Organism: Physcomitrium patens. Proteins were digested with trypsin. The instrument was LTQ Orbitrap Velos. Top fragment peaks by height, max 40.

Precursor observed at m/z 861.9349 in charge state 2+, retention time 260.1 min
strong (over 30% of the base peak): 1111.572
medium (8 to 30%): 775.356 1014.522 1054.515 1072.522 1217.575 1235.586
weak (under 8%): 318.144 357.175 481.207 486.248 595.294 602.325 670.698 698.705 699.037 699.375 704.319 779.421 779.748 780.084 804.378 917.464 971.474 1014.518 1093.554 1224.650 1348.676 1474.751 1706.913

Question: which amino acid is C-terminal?
The residue is arginine (R).

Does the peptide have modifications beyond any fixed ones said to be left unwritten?
None to report.

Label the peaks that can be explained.
y(5) (602.325), y(7) +SD (804.378), y(8) +L (917.464), y(9) +P (1014.522), y(10) +P (1111.572), y(11) +L (1224.650), y(13) +SY (1474.751), y(10)-H2O (1093.554), b(3)-H2O (318.144), b(4)-H2O (481.207), internal DQI (357.175)

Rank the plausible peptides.
TFSYLPPLSDDQIAR (almost certain, 99%)

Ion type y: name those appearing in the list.
y5, y7, y8, y9, y10, y11 and y13.

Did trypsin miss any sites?
No site was missed.

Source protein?
Ribulose bisphosphate carboxylase small subunit, chloroplastic (LOC112290816, A0A2K1JM50), residues 156 to 170 (shared; other genes: 1).

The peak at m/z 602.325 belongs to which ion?
Ion y(5) is the peak at m/z 602.325: the last 5 residues (DQIAR), charge 1+.